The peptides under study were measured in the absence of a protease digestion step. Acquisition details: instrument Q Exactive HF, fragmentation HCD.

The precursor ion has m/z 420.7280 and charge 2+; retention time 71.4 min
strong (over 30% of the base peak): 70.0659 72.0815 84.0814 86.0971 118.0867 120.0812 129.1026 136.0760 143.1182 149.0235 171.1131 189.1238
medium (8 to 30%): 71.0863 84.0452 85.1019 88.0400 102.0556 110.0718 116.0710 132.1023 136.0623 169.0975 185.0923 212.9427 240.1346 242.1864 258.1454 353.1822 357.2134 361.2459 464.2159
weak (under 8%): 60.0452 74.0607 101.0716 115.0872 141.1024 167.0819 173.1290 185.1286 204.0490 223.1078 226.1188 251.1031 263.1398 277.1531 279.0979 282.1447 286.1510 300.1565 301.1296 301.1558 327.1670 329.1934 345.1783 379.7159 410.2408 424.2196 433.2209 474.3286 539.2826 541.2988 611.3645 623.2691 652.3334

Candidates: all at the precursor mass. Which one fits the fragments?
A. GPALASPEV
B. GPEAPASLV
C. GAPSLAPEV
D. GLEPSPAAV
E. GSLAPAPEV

The answer is D, GLEPSPAAV.

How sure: near certain, 98%
Ions assigned: 118.0867 [y1], 189.1238 [y2], 357.2134 [y4], 541.2988 [y6], 171.1131 [b2], 300.1565 [b3], 652.3334 [b7], 282.1447 [b3-H2O], 143.1182 [a2], 141.1024 [PA-CO internal], 167.0819 [PS-H2O internal], 169.0975 [PA internal], 185.0923 [PS internal], 240.1346 [PAA internal], 327.1670 [SPAA internal], 353.1822 [PSPA internal], 424.2196 [PSPAA internal], 60.0452 [imm. S], 70.0659 [imm. P], 72.0815 [imm. V], 84.0452 [imm. E-H2O], 86.0971 [imm. L/I], 102.0556 [imm. E]